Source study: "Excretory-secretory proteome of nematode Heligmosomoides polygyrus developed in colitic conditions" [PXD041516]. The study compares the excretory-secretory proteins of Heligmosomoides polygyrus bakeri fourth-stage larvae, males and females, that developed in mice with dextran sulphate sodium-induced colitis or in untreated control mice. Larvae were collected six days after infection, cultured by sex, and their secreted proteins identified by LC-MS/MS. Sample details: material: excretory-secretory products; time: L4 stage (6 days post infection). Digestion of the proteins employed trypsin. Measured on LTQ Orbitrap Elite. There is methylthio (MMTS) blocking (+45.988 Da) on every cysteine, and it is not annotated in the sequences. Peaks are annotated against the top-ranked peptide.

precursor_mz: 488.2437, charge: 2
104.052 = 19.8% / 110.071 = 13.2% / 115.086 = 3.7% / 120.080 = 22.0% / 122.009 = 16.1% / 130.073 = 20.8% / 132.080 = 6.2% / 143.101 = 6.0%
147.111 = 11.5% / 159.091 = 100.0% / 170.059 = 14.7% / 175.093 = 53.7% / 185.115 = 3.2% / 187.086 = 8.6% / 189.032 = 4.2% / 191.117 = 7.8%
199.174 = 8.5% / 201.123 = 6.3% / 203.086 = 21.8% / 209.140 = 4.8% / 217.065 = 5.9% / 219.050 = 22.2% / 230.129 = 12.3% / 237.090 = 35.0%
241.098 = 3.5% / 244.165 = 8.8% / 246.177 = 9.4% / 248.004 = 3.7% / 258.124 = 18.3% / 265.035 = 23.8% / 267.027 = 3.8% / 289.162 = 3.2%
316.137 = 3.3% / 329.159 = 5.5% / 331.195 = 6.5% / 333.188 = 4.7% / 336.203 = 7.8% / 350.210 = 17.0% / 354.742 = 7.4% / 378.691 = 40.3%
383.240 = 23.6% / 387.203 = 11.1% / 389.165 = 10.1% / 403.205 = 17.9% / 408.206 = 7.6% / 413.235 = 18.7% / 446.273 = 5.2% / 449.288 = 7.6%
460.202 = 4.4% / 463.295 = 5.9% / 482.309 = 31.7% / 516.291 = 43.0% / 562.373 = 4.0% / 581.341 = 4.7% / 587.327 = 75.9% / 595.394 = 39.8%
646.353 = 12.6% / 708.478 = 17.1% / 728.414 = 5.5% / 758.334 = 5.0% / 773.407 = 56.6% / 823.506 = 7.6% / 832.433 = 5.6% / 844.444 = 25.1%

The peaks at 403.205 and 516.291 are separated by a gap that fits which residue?
The spacing comes out at 113.086. That corresponds to leucine or isoleucine (L/I), residue mass 113.084.

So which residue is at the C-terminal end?
Arginine (R).

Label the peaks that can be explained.
- 289.162: y2
- 403.205: y3
- 516.291: y4
- 587.327: y5
- 773.407: y6
- 387.203: y6(2+)
- 844.444: y7
- 203.086: b2
- 389.165: b3
- 460.202: b4
- 378.691: y6-17(2+)
- 230.129: int AW-28
- 258.124: int AW
- 329.159: int AWA
- 104.052: imm. M
- 159.091: imm. W

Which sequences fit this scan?
MAWALNNR
Conf.: 0.99
Alternatives: n/a

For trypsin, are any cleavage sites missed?
None.

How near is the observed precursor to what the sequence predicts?
The computed m/z is 488.2451; the error is therefore -2.8 ppm.

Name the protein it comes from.
Venom allergen/ancylostoma secreted protein-like 7 isoform 3 (G4XWX6), residues 162 to 169 (other genes whose proteins hold it: 2).